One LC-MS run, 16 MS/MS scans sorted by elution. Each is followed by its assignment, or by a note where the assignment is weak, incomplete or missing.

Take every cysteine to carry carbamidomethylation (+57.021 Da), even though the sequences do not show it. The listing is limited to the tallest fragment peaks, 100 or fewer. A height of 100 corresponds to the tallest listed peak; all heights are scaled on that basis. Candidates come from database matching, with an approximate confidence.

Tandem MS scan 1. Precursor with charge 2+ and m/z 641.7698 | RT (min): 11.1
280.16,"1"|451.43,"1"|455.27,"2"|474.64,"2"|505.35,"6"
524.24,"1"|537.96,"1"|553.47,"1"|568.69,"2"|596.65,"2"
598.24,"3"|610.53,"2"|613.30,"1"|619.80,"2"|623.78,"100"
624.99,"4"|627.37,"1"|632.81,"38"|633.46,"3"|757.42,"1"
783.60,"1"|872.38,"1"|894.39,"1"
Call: none found

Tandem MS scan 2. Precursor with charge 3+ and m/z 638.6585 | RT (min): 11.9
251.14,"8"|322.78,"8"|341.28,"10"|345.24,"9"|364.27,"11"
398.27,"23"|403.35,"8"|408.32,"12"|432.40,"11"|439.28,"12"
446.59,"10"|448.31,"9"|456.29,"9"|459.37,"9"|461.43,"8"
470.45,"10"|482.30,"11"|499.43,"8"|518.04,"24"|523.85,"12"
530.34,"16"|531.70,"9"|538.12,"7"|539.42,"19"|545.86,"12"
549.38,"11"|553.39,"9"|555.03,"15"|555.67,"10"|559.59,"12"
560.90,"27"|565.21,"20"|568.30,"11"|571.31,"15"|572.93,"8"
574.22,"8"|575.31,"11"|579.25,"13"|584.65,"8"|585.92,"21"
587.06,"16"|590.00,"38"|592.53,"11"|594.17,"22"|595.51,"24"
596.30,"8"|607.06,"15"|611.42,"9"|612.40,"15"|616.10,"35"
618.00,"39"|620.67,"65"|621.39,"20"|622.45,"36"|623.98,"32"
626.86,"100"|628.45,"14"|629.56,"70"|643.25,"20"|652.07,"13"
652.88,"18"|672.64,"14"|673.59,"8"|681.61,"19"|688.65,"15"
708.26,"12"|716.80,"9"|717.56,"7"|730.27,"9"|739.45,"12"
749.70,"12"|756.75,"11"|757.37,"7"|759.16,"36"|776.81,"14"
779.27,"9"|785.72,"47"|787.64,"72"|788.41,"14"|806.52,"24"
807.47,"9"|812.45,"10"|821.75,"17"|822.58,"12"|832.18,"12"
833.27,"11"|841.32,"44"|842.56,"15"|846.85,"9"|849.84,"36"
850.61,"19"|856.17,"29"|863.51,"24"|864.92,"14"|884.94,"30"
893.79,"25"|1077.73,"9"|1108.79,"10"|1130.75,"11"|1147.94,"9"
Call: no peptide assigned

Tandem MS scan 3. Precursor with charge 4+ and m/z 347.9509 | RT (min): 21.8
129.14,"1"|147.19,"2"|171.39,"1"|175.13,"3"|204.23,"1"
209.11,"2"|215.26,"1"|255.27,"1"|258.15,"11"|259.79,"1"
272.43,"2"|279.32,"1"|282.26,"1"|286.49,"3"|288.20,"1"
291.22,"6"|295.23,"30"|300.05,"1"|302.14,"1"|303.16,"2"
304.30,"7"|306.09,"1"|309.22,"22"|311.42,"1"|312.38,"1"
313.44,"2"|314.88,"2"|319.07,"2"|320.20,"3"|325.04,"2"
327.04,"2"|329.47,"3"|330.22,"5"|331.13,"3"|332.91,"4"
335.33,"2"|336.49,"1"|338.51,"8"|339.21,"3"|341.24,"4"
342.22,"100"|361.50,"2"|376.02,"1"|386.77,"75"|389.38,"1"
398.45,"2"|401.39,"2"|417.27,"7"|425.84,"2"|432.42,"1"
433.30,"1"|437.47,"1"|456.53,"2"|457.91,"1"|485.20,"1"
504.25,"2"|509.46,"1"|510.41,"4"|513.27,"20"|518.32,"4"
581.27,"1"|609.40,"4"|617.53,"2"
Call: not identified

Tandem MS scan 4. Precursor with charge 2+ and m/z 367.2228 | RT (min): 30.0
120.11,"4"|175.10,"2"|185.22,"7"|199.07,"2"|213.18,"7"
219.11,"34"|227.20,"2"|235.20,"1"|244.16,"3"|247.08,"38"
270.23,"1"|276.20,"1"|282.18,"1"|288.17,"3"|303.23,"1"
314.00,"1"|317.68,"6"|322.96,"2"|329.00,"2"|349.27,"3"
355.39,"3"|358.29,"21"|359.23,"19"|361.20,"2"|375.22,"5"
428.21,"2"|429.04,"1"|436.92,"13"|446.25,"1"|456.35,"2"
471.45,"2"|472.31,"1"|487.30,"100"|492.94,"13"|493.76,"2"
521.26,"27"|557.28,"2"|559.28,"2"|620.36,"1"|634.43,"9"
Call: FAGVALR
Estimated probability: 0.80
Fragment matches: 175.10: y_1, 219.11: b_2, 288.17: y_2, 358.29: prec-H2O^2+, 359.23: y_3, 375.22: b_4, 428.21: b_5-H2O, 446.25: b_5, 559.28: b_6

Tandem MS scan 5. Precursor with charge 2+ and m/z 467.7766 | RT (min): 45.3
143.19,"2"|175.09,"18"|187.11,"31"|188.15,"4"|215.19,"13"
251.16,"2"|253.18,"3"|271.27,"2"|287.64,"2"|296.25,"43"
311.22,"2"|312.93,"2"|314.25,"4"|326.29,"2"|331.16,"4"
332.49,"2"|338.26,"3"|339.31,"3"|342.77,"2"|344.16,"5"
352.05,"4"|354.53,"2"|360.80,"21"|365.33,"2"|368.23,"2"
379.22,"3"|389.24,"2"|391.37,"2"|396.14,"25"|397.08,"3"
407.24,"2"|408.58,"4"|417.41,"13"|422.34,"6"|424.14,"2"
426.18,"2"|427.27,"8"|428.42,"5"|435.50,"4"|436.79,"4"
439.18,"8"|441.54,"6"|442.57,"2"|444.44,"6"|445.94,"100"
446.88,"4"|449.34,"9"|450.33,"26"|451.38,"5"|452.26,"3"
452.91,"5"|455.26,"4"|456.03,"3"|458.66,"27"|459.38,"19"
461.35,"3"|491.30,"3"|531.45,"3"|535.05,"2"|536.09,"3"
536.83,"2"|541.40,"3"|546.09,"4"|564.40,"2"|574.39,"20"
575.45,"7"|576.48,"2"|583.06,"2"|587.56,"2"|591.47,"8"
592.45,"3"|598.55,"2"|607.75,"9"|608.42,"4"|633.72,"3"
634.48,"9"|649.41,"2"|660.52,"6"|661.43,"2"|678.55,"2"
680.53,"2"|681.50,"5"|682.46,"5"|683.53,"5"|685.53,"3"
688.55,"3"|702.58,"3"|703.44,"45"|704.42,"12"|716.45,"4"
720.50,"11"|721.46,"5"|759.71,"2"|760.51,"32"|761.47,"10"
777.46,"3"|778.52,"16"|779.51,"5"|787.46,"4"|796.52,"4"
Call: TLEFLRR
Estimated probability: 0.95
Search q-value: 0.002; Organism: Staphylococcus aureus
Fragment matches: 175.09: y_1, 187.11: a_2, 215.19: b_2, 296.25: y_4^2+, 314.25: y_2-NH3, 344.16: b_3, 360.80: y_5^2+, 417.41: y_6^2+, 444.44: y_3, 458.66: prec-H2O^2+, 491.30: b_4, 574.39: y_4-NH3, 575.45: y_4-NH3 iso1, 591.47: y_4, 592.45: y_4 iso1, 703.44: y_5-NH3, 704.42: y_5-NH3 iso1, 720.50: y_5, 721.46: y_5 iso1, 760.51: b_6, 761.47: b_6 iso1

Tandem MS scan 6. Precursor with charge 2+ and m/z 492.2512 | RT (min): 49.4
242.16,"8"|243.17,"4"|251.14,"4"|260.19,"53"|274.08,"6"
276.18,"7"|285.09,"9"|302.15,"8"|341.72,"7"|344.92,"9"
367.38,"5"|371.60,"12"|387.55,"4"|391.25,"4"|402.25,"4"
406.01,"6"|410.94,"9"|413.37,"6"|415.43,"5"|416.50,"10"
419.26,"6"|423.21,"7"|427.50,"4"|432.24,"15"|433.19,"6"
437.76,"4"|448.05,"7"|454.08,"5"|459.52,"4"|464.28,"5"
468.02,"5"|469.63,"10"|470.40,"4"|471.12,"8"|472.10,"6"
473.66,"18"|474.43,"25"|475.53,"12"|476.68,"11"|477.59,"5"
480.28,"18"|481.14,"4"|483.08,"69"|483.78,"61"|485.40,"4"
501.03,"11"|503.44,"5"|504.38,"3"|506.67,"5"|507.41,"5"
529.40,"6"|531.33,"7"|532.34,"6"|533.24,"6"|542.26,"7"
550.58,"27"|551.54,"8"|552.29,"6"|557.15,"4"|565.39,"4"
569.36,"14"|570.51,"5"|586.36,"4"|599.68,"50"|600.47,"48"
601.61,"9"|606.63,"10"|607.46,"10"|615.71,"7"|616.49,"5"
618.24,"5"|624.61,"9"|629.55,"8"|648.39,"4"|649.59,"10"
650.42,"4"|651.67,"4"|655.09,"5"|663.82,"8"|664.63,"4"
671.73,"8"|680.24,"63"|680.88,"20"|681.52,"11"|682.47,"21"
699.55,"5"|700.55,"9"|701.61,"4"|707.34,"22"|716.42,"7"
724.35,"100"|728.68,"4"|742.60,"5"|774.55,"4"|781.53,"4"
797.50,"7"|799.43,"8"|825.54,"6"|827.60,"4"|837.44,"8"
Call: WDIHGDLK
Estimated probability: 0.75
Fragment matches: 242.16: y_2-H2O, 260.19: y_2, 302.15: b_2, 432.24: y_4, 433.19: y_4 iso1, 483.08: prec-H2O^2+, 569.36: y_5, 570.51: y_5 iso1, 682.47: y_6, 724.35: b_6, 797.50: y_7, 837.44: b_7

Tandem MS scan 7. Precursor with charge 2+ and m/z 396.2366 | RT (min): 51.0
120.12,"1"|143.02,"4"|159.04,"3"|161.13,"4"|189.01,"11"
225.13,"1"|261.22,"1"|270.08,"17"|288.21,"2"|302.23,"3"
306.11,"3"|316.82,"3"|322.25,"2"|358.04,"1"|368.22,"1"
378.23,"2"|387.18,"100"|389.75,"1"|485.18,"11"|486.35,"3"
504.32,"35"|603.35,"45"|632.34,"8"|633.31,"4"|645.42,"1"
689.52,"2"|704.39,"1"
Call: STVPLFK
Estimated probability: 0.80
Fragment matches: 161.13: a_2, 189.01: b_2, 270.08: b_3-H2O, 288.21: b_3, 302.23: y_5^2+, 387.18: prec-H2O^2+, 504.32: y_4, 603.35: y_5

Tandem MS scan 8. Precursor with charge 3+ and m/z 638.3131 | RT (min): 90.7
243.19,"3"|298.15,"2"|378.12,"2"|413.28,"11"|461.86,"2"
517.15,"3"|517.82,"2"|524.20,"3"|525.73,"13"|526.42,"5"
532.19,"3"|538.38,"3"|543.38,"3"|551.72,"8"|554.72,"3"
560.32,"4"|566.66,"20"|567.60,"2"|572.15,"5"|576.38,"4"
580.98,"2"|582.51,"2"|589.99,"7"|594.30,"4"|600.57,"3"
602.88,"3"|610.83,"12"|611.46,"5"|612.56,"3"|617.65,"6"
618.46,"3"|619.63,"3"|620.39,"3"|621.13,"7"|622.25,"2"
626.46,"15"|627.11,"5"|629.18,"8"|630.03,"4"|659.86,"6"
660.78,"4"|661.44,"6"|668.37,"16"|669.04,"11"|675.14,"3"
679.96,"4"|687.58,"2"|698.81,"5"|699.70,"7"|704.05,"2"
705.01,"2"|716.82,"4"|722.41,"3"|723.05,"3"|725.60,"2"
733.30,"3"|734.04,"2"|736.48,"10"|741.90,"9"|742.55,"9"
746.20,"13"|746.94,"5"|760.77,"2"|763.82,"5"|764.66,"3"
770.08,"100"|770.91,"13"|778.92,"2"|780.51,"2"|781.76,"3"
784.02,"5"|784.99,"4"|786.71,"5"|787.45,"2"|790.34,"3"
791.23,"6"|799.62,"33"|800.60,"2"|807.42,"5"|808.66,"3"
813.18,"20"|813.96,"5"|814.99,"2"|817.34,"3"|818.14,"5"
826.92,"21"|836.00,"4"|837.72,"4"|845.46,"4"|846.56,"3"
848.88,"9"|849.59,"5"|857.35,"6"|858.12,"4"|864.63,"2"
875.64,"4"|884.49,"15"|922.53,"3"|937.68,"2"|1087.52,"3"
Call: ESVDFDGIKNFNETIGK
Estimated probability: 0.99
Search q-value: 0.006; Organism: Staphylococcus aureus
Fragment matches: 413.28: b_4-H2O, 525.73: y_9^2+, 566.66: y_15^3+, 610.83: y_11^2+, 661.44: y_6, 668.37: y_12^2+, 741.90: y_13^2+, 799.62: y_14^2+, 848.88: y_15^2+, 922.53: y_8

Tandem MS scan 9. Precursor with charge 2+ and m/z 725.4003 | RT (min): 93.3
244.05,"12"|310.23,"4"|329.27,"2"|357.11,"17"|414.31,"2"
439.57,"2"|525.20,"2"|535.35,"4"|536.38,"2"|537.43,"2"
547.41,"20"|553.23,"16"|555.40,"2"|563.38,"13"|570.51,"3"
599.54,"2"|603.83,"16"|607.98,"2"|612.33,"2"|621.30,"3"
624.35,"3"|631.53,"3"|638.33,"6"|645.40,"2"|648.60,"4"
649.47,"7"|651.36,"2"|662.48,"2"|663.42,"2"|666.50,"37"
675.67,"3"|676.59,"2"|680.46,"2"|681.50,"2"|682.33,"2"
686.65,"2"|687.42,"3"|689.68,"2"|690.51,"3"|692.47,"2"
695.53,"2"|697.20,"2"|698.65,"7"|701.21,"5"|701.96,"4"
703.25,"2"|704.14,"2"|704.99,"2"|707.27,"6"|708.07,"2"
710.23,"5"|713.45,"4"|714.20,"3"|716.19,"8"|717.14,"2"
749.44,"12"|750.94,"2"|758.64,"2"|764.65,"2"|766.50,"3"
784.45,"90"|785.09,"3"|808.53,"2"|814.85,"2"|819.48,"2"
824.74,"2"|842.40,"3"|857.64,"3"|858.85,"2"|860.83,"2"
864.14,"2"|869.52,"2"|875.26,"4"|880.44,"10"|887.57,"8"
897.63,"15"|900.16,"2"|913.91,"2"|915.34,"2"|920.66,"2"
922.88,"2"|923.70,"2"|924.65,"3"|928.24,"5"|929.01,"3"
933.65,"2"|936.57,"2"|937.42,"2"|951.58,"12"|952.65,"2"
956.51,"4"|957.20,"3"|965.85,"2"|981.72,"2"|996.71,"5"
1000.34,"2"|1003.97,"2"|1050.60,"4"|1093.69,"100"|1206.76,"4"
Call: no confident match

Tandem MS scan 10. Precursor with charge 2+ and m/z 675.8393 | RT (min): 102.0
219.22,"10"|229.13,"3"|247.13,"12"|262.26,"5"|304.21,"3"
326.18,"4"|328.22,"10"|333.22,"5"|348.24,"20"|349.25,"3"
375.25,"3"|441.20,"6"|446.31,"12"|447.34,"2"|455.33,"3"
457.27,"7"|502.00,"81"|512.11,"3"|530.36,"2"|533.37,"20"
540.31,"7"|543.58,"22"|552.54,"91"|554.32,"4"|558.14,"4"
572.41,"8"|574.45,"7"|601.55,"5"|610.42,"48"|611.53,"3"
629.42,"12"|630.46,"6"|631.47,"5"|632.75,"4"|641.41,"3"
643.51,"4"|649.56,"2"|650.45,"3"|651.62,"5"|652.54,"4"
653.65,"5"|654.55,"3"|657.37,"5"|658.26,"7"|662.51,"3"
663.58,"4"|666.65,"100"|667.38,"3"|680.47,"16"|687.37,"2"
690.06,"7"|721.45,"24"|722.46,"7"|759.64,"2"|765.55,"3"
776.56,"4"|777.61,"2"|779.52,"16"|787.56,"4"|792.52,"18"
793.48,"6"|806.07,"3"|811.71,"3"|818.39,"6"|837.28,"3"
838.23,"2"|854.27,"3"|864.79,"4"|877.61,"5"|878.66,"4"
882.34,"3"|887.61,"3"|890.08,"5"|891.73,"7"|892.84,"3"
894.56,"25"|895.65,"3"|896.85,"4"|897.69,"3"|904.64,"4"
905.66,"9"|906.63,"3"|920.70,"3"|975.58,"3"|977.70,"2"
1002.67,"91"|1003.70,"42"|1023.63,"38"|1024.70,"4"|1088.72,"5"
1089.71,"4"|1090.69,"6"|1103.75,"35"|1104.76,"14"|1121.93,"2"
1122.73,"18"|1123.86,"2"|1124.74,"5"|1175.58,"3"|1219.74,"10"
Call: no peptide assigned

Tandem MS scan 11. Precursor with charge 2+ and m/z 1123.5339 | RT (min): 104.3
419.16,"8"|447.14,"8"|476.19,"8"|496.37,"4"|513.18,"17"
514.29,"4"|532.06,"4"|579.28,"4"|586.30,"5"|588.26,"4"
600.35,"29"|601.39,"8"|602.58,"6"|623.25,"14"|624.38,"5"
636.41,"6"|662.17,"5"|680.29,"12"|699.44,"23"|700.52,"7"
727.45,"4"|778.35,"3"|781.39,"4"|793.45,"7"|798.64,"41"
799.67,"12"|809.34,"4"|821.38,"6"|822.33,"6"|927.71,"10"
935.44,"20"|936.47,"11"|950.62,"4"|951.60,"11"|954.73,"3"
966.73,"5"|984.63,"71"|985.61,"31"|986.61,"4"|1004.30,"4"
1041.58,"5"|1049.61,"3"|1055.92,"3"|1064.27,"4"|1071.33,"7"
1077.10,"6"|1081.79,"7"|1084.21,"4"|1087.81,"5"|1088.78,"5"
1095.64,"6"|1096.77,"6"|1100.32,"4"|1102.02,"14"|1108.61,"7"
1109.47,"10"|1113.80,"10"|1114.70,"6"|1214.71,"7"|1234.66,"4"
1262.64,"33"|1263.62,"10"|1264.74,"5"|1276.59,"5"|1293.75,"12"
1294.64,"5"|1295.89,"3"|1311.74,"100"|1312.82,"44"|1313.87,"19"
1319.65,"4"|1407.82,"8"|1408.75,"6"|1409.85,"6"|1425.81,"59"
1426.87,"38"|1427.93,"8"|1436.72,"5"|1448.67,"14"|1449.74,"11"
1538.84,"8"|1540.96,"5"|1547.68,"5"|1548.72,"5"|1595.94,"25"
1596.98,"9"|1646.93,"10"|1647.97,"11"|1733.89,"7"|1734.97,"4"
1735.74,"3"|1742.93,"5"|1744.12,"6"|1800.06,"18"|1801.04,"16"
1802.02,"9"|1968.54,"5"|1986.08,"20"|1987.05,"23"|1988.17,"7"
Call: no reliable match

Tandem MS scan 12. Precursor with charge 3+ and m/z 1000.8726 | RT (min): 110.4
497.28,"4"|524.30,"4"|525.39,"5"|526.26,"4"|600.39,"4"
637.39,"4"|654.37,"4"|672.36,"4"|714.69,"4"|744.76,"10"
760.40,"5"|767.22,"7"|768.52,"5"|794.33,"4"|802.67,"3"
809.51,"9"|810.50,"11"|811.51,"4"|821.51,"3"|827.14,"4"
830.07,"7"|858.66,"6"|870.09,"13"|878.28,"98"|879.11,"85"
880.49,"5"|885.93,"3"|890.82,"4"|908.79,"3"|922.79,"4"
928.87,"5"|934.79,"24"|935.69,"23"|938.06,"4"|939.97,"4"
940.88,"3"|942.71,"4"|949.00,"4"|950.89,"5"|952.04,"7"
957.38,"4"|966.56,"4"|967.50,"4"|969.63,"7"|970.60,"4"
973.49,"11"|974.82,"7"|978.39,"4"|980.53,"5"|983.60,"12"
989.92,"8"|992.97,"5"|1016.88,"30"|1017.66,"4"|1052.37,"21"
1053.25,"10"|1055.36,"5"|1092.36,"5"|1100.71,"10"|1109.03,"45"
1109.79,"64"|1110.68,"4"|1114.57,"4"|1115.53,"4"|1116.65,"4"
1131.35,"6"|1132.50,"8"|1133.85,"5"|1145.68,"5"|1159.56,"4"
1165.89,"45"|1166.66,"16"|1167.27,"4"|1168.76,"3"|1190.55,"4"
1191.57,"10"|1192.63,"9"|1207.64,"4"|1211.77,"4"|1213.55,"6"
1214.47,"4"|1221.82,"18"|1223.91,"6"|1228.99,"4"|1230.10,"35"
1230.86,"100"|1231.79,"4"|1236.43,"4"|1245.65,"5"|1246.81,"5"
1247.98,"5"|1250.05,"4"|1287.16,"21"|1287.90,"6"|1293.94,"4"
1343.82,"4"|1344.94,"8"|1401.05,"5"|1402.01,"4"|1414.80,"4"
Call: not identified

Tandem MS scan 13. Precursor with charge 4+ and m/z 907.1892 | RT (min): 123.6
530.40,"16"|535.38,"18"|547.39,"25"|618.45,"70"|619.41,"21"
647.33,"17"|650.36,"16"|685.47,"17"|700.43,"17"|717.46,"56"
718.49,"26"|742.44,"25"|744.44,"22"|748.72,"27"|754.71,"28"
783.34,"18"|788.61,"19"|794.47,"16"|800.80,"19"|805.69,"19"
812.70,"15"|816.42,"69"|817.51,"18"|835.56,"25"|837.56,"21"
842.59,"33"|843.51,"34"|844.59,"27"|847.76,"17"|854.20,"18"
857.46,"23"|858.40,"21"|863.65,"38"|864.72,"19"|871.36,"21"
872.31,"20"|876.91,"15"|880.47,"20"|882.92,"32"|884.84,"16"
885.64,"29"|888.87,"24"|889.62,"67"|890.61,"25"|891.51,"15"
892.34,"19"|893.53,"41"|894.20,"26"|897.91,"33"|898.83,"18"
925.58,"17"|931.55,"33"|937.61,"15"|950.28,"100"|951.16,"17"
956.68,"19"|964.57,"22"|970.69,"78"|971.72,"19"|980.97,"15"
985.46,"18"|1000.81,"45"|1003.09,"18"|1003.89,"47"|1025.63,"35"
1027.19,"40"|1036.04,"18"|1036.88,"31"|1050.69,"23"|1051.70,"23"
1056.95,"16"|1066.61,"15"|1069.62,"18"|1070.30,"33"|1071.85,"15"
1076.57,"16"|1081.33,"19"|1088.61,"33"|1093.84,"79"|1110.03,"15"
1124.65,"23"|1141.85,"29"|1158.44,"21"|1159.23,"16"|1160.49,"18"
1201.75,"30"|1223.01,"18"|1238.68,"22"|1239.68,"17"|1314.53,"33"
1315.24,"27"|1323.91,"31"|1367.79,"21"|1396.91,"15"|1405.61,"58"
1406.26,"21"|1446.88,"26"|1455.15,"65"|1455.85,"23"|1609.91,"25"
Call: not identified

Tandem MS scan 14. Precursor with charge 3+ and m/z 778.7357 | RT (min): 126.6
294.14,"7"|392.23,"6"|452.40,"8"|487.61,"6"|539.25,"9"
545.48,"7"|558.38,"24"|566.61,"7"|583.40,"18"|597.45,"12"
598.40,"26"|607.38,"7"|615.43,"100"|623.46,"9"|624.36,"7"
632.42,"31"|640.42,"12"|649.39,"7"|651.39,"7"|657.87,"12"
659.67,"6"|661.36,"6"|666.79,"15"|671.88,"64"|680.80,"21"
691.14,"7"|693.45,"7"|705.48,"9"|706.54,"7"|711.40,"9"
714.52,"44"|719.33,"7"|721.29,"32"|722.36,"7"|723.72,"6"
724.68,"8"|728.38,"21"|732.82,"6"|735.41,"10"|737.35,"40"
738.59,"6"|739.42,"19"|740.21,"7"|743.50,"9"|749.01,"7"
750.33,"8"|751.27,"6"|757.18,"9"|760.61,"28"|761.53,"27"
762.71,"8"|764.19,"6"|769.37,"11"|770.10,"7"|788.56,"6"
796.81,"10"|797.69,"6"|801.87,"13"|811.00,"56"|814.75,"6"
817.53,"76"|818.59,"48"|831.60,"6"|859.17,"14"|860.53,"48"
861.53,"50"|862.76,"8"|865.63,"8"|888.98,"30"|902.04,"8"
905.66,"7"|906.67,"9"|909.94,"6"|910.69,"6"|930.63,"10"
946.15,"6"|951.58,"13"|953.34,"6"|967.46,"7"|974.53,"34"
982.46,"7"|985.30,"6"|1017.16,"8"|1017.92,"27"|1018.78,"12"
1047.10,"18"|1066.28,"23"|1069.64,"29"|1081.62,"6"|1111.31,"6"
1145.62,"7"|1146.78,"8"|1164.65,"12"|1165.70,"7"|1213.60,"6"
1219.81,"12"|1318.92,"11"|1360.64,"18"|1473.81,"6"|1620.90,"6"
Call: not identified

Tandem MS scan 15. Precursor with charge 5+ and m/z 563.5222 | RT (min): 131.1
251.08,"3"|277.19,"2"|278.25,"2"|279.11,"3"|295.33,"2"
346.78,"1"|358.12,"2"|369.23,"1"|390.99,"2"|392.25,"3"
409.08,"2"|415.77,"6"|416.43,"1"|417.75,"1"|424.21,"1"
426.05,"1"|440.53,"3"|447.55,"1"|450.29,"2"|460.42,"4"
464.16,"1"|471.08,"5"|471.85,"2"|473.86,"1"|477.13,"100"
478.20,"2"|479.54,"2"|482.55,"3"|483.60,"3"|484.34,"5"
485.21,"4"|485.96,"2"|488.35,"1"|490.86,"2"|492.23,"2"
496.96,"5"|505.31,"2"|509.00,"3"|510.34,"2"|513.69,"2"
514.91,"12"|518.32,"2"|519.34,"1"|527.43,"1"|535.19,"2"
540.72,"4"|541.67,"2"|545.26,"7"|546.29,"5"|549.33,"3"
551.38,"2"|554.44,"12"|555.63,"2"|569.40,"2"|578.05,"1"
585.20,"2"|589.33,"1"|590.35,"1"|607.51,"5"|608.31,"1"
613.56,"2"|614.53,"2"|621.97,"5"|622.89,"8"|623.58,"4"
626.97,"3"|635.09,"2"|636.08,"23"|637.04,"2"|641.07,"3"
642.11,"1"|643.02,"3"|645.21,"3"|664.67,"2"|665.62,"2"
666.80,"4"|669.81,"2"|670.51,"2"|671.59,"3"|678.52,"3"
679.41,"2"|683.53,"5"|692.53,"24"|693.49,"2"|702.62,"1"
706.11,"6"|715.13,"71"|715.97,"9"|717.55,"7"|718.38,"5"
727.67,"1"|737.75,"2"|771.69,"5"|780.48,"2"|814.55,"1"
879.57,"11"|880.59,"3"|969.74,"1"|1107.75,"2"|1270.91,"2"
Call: unidentified

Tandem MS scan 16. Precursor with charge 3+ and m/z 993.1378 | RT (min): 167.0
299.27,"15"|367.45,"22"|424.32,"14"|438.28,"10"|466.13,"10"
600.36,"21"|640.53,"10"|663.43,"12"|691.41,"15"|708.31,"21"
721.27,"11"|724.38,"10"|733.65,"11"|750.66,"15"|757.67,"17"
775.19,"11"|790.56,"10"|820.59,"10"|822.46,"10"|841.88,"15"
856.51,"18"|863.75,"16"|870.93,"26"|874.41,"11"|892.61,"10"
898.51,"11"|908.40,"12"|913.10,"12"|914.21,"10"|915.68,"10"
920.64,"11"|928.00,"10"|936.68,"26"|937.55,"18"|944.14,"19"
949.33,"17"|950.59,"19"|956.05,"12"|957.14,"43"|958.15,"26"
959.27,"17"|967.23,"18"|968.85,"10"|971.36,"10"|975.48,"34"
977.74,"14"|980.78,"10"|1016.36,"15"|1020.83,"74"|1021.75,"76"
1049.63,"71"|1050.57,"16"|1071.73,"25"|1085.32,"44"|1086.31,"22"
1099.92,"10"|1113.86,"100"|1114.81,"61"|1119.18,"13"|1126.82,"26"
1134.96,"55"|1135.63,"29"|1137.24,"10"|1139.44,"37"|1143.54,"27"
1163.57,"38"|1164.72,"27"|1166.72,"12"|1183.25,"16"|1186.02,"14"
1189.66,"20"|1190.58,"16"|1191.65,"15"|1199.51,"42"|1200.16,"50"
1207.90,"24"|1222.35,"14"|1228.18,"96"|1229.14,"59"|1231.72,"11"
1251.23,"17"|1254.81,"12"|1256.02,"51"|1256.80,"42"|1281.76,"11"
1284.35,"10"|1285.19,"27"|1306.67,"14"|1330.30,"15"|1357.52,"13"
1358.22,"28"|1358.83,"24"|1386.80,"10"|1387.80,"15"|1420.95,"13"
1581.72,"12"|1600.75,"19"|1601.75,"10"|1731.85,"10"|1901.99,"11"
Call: not identified

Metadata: The biological source of the sample is Staphylococcus aureus subsp. aureus str. Newman. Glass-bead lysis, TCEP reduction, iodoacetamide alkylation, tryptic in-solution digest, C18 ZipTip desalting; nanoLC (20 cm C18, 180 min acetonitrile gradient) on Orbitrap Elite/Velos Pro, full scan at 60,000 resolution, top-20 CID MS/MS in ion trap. The sample: strain: Newman; material: cells; medium: chemically defined medium without methionine; treatment: methionine addition after methionine deprivation; dose: 10 mM methionine; time: 240 min after methionine addition; method: Orbitrap Elite, label-free. Protease: trypsin. MS2 fragmentation method: CID. Fragments were measured at unit resolution, so match them within 0.5 m/z.